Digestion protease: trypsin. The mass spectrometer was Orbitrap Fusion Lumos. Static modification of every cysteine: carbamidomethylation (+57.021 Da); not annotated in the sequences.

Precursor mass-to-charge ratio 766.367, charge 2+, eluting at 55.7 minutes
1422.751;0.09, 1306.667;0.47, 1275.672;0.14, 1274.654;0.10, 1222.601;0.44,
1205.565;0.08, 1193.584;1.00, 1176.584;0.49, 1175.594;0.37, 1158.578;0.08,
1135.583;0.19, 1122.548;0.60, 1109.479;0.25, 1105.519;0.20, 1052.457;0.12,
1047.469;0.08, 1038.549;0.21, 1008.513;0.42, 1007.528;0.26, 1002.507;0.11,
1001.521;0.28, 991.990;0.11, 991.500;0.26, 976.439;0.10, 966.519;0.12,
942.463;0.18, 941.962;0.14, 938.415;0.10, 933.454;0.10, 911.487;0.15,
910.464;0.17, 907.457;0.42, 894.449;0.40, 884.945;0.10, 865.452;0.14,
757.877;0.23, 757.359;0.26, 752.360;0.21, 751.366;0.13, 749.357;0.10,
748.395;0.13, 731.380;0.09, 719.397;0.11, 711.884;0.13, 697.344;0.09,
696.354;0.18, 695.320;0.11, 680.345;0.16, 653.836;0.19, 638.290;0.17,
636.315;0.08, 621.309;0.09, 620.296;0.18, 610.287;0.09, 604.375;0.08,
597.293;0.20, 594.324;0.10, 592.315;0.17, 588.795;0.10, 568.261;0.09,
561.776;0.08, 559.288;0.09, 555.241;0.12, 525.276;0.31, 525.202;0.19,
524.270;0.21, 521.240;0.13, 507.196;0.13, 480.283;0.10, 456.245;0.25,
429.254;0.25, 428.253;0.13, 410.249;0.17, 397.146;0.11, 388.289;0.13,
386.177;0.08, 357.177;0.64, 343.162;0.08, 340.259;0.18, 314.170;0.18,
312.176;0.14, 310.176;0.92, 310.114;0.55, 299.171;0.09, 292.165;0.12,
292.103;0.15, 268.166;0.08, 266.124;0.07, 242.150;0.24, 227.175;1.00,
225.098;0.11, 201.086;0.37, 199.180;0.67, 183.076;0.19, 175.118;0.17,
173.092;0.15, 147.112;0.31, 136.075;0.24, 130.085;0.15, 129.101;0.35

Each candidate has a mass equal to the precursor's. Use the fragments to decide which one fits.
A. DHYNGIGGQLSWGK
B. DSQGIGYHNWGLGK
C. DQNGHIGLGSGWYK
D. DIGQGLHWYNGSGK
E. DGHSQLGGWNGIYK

It's E: DGHSQLGGWNGIYK. In terms of matched b and y ions, the counts are 1 for A, 1 for B, 4 for C, 2 for D and 18 for E.

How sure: 99%
Peaks accounted for: 310.176 = y2, 310.114 = b3, 1222.601 = y11, 894.449 = y8, 129.101 = y1-H2O, 147.112 = y1, 1007.528 = y9, 757.359 = precursor-H2O^2+, 1109.479 = b11, 136.075 = imm(Y), 525.202 = b5, 1135.583 = y10, 638.290 = b6, 680.345 = y12^2+, 292.103 = b3-H2O, 130.085 = y1-NH3, 507.196 = b5-H2O, 555.241 = b11^2+, 1052.457 = b10, 292.165 = y2-H2O, 695.320 = b7, 397.146 = b4, 594.324 = y5, 938.415 = b9, 480.283 = y4, 299.171 = internal-QLG